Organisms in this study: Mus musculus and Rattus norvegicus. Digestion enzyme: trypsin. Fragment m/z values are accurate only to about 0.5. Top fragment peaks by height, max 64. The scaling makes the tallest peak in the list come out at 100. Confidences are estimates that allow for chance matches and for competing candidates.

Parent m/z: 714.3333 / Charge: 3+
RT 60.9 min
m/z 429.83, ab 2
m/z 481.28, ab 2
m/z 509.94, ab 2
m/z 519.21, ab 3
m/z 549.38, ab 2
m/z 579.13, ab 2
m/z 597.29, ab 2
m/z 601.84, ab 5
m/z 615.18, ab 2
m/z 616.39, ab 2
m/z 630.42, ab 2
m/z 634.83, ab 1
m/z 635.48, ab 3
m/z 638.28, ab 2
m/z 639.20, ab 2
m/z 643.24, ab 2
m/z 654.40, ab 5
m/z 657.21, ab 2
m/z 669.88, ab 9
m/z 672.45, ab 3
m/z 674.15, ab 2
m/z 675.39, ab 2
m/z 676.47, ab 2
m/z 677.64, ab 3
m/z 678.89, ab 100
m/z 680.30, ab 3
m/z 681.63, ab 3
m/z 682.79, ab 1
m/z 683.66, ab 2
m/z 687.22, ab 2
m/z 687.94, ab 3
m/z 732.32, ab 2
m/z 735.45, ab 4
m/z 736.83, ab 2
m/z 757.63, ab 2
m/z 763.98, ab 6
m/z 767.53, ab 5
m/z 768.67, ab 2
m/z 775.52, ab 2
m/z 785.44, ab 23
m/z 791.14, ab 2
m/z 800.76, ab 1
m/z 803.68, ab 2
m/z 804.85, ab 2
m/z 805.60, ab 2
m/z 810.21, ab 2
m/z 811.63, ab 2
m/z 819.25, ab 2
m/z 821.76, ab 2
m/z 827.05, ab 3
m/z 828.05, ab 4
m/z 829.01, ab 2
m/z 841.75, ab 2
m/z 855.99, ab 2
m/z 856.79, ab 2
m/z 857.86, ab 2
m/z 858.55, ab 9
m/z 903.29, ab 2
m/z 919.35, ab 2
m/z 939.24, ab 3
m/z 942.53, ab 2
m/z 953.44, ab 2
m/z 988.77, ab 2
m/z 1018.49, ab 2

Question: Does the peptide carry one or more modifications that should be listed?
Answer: Yes - carbamidomethylation on C12.

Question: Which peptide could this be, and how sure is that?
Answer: ELDEQGLPGPSC(+57.02)PEIDWAK [very strong, 99%]

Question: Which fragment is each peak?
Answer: 519.21 is y4, 858.55 is y7, 601.84 is y10++, 678.89 is y12++, 735.45 is y13++, 763.98 is y14++, 828.05 is y15++, 615.18 is b5, 672.45 is b6, 785.44 is b7, 669.88 is y12-H2O++, 597.29 is b5-H2O

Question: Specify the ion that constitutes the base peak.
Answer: m/z 678.89 = y12++; the last 12 residues (PGPSCPEIDWAK), charge 2+.

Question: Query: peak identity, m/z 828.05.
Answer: m/z 828.05 is assigned as y15++, that is, the last 15 residues (QGLPGPSCPEIDWAK), charge 2+.